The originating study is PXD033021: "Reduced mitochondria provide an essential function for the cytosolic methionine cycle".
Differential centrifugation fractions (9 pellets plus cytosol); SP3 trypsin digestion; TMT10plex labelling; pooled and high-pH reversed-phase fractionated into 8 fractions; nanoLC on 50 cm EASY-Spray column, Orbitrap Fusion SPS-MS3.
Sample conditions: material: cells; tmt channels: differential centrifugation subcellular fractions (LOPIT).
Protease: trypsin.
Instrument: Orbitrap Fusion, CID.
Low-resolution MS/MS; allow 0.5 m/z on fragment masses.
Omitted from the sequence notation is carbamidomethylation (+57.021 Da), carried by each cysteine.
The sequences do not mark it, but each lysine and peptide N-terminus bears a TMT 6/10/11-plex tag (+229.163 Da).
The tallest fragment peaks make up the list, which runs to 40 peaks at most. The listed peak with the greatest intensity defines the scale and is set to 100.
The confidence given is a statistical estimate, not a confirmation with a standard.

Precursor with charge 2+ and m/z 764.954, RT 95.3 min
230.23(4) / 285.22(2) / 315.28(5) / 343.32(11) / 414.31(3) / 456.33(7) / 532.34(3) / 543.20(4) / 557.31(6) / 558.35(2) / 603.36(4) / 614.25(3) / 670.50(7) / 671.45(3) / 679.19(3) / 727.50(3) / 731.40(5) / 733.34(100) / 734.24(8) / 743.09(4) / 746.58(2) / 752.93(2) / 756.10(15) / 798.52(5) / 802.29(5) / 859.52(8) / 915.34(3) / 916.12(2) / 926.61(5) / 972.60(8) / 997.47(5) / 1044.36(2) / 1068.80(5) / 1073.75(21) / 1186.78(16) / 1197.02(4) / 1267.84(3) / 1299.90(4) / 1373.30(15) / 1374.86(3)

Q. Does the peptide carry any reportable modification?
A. No.

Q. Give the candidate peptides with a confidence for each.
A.
1) LITLQQAAQASR (99%)

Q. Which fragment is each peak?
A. 343.32 [b_1], 456.33 [b_2], 532.34 [y_5], 557.31 [b_3], 558.35 [b_3 M+1], 603.36 [y_6], 670.50 [b_4], 671.45 [b_4 M+1], 731.40 [y_7], 756.10 [precursor-H2O++], 798.52 [b_5], 859.52 [y_8], 926.61 [b_6], 972.60 [y_9], 1068.80 [b_8], 1073.75 [y_10], 1186.78 [y_11], 1267.84 [b_10]

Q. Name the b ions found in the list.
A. b1, b2, b3, b4, b5, b6, b8 and b10.

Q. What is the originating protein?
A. Prefoldin beta subunit (PAPYR_2486, A0ABQ8UU05), residues 108 to 119.

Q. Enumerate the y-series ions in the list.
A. y5, y6, y7, y8, y9, y10 and y11.